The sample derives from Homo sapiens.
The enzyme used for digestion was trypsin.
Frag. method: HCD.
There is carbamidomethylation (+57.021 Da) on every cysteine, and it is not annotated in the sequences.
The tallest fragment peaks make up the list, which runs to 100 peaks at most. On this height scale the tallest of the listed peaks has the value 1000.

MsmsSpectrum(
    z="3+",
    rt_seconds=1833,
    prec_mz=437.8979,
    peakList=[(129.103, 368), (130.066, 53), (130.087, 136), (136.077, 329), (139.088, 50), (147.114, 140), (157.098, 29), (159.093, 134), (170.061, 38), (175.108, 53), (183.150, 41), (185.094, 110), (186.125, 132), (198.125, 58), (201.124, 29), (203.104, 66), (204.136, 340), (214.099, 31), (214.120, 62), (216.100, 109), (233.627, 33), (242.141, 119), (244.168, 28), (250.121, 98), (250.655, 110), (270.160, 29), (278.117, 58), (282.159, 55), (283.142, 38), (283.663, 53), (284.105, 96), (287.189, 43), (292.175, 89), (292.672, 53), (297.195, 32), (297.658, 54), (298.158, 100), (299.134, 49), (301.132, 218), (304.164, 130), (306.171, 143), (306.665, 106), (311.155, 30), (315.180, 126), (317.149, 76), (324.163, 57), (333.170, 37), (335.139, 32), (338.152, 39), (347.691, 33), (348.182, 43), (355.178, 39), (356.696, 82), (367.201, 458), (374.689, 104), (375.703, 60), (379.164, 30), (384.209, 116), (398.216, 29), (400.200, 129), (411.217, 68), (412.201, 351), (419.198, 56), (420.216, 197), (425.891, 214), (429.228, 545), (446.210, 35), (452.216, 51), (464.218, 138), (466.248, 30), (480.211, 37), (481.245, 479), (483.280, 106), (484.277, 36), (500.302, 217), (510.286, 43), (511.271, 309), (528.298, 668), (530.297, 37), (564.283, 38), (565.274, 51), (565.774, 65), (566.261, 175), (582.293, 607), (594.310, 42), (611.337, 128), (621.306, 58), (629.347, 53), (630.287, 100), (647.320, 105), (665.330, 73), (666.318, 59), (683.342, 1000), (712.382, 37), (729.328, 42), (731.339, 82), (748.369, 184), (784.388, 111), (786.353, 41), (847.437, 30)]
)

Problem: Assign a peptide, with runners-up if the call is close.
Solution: KWNVTTTNYGK
Certainty: 0.99

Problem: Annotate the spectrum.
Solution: {"y1": 147.114, "y2": 204.136, "y3": 367.201, "y4": 481.245, "y5": 582.293, "y6": 683.342, "y7": 784.388, "b3": 429.228, "b4": 528.298, "b5": 629.347, "y1-H2O": 129.103, "y1-NH3": 130.087, "y2-H2O": 186.125, "y4-NH3": 464.218, "y5-H2O": 564.283, "y6-H2O": 665.330, "y6-NH3": 666.318, "y6-H2O++": 333.170, "b2-NH3": 298.158, "b3-H2O": 411.217, "b3-NH3": 412.201, "b4-H2O": 510.286, "b4-NH3": 511.271, "b5-H2O": 611.337, "b5-H2O++": 306.171, "b5-NH3++": 306.665, "b6-H2O": 712.382, "b6-H2O++": 356.696, "a2": 287.189, "a4": 500.302, "int(TT-CO)": 175.108, "int(TT-H2O)": 185.094, "int(VT)": 201.124, "int(TT)": 203.104, "int(NV)": 214.120, "int(TN)": 216.100, "int(NY-CO)": 250.121, "int(NY)": 278.117, "int(WN)": 301.132, "int(TTN)": 317.149, "int(NYG)": 335.139, "int(TNY)": 379.164, "int(WNV)": 400.200, "int(TTNY)": 480.211, "Imm-Y": 136.077, "Imm-W": 159.093}

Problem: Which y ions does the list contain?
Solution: y1, y2, y3, y4, y5, y6 and y7.